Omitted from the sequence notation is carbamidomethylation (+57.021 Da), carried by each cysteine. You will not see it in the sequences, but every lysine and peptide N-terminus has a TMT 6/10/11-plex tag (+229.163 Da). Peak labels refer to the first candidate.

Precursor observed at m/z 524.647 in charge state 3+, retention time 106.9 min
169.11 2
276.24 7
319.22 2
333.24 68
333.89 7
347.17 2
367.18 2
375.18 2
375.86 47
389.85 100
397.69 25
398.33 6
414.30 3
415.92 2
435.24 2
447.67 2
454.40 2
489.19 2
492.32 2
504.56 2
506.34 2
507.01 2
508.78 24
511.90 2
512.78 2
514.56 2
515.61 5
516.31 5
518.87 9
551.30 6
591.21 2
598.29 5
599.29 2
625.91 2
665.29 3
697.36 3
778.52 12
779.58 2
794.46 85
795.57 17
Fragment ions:
598.29 → y4
697.36 → y5
794.46 → y6
397.69 → y6(2+)
414.30 → b2
551.30 → b3
276.24 → b3(2+)
665.29 → b4
333.24 → b4(2+)
778.52 → b5
389.85 → b5(2+)
625.91 → b9(2+)
518.87 → parent-H2O(3+)
599.29 → y4 iso1
779.58 → b5 iso1
795.57 → y6 iso1
Best hit: LAHNIPVYLFR
Assignment confidence: 99%
Chemical formula: C73[13C]4H119N18[15N]O16; Calculated mass: 1570.9187 Da; Bonds covered: 7 of 10; Protein match: Phosphoglucomutase (PAPYR_2084, A0ABQ8UQT0); Species: Paratrimastix pyriformis; Peptide ends: one end was not made by the enzyme

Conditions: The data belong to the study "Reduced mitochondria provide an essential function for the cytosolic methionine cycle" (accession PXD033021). Species sampled: Paratrimastix pyriformis. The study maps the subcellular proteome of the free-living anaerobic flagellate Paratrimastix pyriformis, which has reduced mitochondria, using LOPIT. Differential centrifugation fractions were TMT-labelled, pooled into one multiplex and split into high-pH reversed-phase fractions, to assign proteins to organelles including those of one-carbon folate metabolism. Sample details: material: cells; tmt channels: differential centrifugation subcellular fractions (LOPIT). Digest: trypsin. Instrument: Orbitrap Fusion; fragmentation: CID. Fragments were measured at unit resolution, so match them within 0.5 m/z.